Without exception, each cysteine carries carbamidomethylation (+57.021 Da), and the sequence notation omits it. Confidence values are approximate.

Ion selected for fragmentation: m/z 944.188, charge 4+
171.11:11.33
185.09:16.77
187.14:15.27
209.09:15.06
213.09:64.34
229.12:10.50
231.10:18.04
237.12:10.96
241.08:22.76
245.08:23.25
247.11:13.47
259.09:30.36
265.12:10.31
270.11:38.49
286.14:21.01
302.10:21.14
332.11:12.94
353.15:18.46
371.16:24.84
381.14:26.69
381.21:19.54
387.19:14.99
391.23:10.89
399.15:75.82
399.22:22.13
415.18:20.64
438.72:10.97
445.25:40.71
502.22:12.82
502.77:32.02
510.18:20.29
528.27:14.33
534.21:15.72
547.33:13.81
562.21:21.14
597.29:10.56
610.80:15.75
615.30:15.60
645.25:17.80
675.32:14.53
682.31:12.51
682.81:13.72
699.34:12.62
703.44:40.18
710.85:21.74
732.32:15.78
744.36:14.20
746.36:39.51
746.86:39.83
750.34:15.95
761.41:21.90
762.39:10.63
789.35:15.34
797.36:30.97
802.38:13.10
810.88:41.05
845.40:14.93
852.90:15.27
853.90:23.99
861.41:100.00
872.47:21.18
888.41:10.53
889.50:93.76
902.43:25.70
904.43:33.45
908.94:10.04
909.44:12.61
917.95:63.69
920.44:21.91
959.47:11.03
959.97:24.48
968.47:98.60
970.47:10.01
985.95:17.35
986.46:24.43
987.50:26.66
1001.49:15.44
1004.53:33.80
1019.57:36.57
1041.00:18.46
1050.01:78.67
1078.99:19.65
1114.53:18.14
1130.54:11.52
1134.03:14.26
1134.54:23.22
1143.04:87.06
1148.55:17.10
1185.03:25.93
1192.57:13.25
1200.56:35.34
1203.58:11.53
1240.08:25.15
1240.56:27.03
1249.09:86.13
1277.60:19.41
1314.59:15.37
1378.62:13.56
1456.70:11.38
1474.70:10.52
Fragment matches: 391.23 y3 +PFK | 703.44 y5 +RR | 889.50 y7 +GE | 445.25 y7++ | 1004.53 y8 +D | 502.77 y8++ | 610.80 y10++ +TD | 675.32 y11++ +E | 710.85 y12++ +A | 746.36 y13++ +A | 810.88 y14++ +E | 861.41 y15++ +T | 917.95 y16++ +L | 968.47 y17++ +T | 1050.01 y18++ +Y | 1114.53 y19++ +E | 1143.04 y20++ +G | 1200.56 y21++ +D | 1249.09 y22++ +P | 171.11 b2 +LG | 399.22 b4 +LD | 528.27 b5 +E | 615.30 b6 +S | 920.44 b9 +FTG | 1148.55 b11 +VE | 872.47 y7-NH3 | 987.50 y8-NH3 | 1203.58 y10-NH3 | 1474.70 y13-NH3 | 802.38 y14-NH3++ | 852.90 y15-NH3++ | 908.94 y16-H2O++ | 909.44 y16-NH3++ | 959.47 y17-H2O++ | 959.97 y17-NH3++ | 1041.00 y18-H2O++ | 1134.03 y20-H2O++ | 1240.08 y22-H2O++ | 1240.56 y22-NH3++ | 381.21 b4-H2O | 597.29 b6-H2O | 744.36 b7-H2O | 845.40 b8-H2O | 902.43 b9-H2O | 1001.49 b10-H2O | 1130.54 b11-H2O | 185.09 internal PD-CO | 213.09 internal PD | 229.12 internal LD | 231.10 internal TE | 237.12 internal YT-CO | 241.08 internal EE-H2O | 245.08 internal DE | 247.11 internal YT-H2O | 259.09 internal EE | 265.12 internal YT | 270.11 internal PDG | 286.14 internal GLD | 302.10 internal DGE | 332.11 internal DES | 387.19 internal TGVE | 399.15 internal EPDG | 415.18 internal GLDE | 562.21 internal PDGEY | 746.86 y13++ isotope | 1134.54 y20-H2O++ isotope
Proposed peptide: LGLDESFTGVEEPDGEYTLTEAAETDDGERRPFK (very strong)
Mods: none
Formula: C162H245N41O63
Monoisotopic mass: 3772.7228 Da
Matched intensity: 76%
Bonds covered: 23 of 33
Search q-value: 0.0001
From protein: Large ribosomal subunit protein uL18 C-terminal eukaryotes domain-containing protein (MMYC01_200310, A0A175WE75)
Position in protein: 113-146
Neutral mass: 3772.723 Da

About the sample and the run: Species sampled: Madurella mycetomatis. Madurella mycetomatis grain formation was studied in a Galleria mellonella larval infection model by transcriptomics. Recorded for this sample: strain: MM55; material: mycelia; treatment: iron limitation; time: 7 days; medium: iron-deplete yeast nitrogen base with glucose and glutamine, pH 6.5; extract: SDS lysate, FASP tryptic digest. Proteins were digested with trypsin. How were the spectra acquired? On Q Exactive, using HCD.